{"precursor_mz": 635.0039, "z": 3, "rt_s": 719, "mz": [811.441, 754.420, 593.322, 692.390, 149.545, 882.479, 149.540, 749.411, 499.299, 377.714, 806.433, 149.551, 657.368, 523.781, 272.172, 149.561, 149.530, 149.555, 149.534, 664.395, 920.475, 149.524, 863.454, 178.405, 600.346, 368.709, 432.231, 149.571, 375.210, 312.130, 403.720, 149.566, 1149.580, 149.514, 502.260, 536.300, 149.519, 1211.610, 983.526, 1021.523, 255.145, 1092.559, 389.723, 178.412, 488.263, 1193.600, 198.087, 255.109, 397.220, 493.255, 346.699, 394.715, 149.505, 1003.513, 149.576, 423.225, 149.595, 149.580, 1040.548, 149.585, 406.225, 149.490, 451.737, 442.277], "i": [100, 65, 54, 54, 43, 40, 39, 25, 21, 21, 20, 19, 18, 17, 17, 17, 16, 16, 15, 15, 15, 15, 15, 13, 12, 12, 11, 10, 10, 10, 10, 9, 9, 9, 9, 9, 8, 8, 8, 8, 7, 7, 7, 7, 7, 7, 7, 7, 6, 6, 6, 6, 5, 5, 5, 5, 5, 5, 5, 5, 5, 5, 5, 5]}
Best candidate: (+304.21)-SGSGVGGGGTAGPGTGGLPR
Match confidence: near certain, 99%
Modifications: a TMTpro tag on the N-terminus; Formula: C72[13C]7H132N24[15N]2O28; Mass error: +1.0 ppm; Matched intensity: 60%; Backbone bonds with an ion: 15 of 19; Protein match: Mitochondrial import receptor subunit TOM70 (TOMM70, O94826); Location: 19-38; Taxon: Homo sapiens; Precursor neutral mass: 1901.990 Da; Peptide ends: one end was not made by the enzyme
Annotated peaks: 811.441 = y9, 754.420 = y8, 593.322 = b4, 692.390 = b5, 882.479 = y10, 749.411 = b6, 499.299 = y5, 377.714 = y8++, 806.433 = b7, 657.368 = y7, 272.172 = y2, 664.395 = a5, 920.475 = b9, 863.454 = b8, 600.346 = y6, 368.709 = y8-H2O++, 1149.580 = b12, 536.300 = b3, 1211.610 = y15, 983.526 = y11, 1021.523 = b10, 255.145 = y2-NH3, 1092.559 = b11, 1193.600 = y15-H2O, 397.220 = y9-H2O++, 1003.513 = b10-H2O, 1040.548 = y12, 406.225 = y9++, 442.277 = y4

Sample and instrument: Organism of origin: Homo sapiens. Sample details: strain: HCT116; material: cell lysate; extract: soluble fraction after 48-58 °C heat gradient; multiplexed treatments: water control, O-acetyl-ADP-ribose, ADP-ribose, nicotinamide, NAD, AMP (1 mM each). Digestion was done with trypsin. Mass spectrometer Orbitrap Fusion Lumos, fragmentation HCD.